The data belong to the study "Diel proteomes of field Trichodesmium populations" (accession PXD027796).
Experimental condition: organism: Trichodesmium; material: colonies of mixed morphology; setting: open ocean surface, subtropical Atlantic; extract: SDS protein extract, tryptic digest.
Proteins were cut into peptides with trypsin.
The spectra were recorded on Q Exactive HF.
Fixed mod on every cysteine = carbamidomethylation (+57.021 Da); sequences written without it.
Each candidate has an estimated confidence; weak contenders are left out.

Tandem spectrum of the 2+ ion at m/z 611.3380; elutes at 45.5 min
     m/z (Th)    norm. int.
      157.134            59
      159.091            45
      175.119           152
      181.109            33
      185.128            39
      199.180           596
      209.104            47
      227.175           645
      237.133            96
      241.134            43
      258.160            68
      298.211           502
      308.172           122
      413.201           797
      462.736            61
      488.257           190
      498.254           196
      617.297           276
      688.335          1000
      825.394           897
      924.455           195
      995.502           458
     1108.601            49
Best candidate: LIAVHAENQAR
Reliability: firm, 99%
Mods: none | Calculated monoisotopic mass: 1220.6626 Da | Precursor error: -0.9 ppm | Neutral mass: 1220.661 Da | Order not shown by the fragments: N8-A10
Labelled peaks:
157.134: int. IA-CO
175.119: y1
181.109: int. HA-CO
185.128: int. IA
199.180: a2
209.104: int. HA
227.175: b2
237.133: int. VH
298.211: b3
308.172: int. AVH
413.201: y7++
462.736: y8++
488.257: y4
498.254: y9++
617.297: y5
688.335: y6
825.394: y7
924.455: y8
995.502: y9